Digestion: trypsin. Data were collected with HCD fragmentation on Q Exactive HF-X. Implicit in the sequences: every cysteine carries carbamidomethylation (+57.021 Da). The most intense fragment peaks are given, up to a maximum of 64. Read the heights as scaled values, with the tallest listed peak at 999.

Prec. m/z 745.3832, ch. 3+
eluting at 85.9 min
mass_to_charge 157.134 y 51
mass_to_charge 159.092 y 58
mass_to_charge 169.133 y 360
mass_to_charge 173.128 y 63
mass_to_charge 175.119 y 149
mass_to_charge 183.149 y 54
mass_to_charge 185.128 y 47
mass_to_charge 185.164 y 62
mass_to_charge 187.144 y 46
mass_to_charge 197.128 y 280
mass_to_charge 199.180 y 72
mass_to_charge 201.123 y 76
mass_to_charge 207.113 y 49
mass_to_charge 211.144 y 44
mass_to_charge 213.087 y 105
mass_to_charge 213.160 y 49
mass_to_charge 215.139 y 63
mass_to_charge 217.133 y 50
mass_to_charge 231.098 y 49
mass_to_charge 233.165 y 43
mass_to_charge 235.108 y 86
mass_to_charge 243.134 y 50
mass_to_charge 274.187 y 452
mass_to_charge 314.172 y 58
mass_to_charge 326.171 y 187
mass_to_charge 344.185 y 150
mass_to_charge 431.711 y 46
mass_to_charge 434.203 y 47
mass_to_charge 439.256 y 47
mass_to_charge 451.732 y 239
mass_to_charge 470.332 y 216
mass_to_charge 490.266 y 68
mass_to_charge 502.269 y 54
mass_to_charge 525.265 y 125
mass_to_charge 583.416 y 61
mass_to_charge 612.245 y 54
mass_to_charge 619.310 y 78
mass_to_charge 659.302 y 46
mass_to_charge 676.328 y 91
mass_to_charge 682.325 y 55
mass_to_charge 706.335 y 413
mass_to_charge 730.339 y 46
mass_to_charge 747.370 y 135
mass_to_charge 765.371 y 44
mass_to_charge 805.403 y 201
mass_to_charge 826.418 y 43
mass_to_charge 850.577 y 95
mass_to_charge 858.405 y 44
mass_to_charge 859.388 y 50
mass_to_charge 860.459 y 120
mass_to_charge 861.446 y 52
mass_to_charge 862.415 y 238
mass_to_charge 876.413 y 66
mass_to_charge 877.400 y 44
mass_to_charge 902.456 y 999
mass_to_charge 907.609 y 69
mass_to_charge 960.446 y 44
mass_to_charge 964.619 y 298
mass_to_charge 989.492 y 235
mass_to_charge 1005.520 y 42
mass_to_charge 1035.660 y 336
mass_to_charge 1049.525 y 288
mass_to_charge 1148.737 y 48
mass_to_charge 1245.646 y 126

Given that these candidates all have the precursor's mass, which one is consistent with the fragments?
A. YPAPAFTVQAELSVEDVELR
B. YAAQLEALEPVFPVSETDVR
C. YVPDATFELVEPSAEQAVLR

B

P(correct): 0.99
Annotation: {"int. AL-CO": 157.134, "int. PV-CO": 169.133, "y(1)": 175.119, "int. AL": 185.128, "int. PV": 197.128, "a(2)": 207.113, "int. ET-H2O": 213.087, "int. LE-CO": 215.139, "int. ET": 231.098, "b(2)": 235.108, "int. LE": 243.134, "y(2)": 274.187, "int. LEA": 314.172, "int. EPV": 326.171, "b(4)": 434.203, "int. LEPV": 439.256, "y(8)(2+)": 451.732, "y(4)": 490.266, "y(9)(2+)": 525.265, "y(5)": 619.310, "b(6)-NH3": 659.302, "b(6)": 676.328, "y(6)": 706.335, "b(7)-NH3": 730.339, "b(7)": 747.370, "y(7)": 805.403, "b(8)": 860.459, "y(8)": 902.456, "b(9)": 989.492, "y(9)": 1049.525, "y(11)": 1245.646}